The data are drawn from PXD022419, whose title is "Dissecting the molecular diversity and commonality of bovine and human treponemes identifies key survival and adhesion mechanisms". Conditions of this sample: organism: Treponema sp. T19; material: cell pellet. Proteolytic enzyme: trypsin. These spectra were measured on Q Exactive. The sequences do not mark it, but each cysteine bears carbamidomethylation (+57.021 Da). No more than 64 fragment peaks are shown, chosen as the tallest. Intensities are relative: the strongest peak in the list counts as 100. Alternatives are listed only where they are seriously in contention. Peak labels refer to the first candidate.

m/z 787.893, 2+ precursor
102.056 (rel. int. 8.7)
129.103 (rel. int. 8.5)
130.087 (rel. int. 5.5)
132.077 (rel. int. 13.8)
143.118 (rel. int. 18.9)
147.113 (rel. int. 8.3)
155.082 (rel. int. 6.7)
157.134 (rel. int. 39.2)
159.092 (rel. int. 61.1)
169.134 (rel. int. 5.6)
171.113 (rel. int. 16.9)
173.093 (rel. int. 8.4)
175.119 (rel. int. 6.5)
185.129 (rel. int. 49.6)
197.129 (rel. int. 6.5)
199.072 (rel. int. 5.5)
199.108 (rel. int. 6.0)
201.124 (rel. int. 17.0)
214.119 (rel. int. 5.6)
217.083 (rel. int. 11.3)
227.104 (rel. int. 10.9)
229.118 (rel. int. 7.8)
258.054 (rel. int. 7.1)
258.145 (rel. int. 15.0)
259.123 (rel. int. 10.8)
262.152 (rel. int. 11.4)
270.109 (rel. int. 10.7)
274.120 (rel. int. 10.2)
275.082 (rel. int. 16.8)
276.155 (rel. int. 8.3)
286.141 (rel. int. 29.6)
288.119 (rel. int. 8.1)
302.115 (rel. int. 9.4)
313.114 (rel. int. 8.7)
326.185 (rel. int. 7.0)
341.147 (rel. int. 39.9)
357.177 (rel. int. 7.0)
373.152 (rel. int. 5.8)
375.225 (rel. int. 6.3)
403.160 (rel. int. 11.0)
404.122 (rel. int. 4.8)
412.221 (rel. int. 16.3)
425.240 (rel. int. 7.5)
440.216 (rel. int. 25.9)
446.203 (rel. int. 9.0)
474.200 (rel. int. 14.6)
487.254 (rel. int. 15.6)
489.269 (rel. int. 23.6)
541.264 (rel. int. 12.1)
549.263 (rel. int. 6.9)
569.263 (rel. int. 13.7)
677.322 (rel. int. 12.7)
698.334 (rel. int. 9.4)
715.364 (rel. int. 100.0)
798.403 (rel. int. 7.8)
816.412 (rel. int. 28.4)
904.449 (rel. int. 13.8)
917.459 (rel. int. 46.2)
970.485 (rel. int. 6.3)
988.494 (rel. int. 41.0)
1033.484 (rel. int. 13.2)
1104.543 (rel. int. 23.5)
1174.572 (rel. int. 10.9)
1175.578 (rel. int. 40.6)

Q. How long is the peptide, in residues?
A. The peptide is 14 residues long.

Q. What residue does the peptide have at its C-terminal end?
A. K (lysine).

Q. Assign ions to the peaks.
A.
147.113 → y1
276.155 → y2
375.225 → y3
489.269 → y4
715.364 → y6
816.412 → y7
917.459 → y8
988.494 → y9
1174.572 → y10
185.129 → b2
129.103 → y1-H2O
130.087 → y1-NH3
258.145 → y2-H2O
698.334 → y6-NH3
798.403 → y7-H2O
970.485 → y9-H2O
157.134 → a2
155.082 → internal-AT-H2O
171.113 → internal-TP-CO
173.093 → internal-AT
199.072 → internal-TD-H2O
199.108 → internal-TP
201.124 → internal-VE-CO
214.119 → internal-NV
217.083 → internal-TD
227.104 → internal-PE
229.118 → internal-VE
270.109 → internal-ATD-H2O
274.120 → internal-DW-CO
288.119 → internal-ATD
302.115 → internal-DW
341.147 → internal-PEN
373.152 → internal-DWA
403.160 → internal-TDW
440.216 → internal-PENV
474.200 → internal-ATDW
102.056 → E immonium
159.092 → W immonium

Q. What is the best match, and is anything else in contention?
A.
- IATDWATTPENVEK, 99%

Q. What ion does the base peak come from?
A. The ion y6 gives the peak at m/z 715.364; it corresponds to the last 6 residues (PENVEK), charge 1+.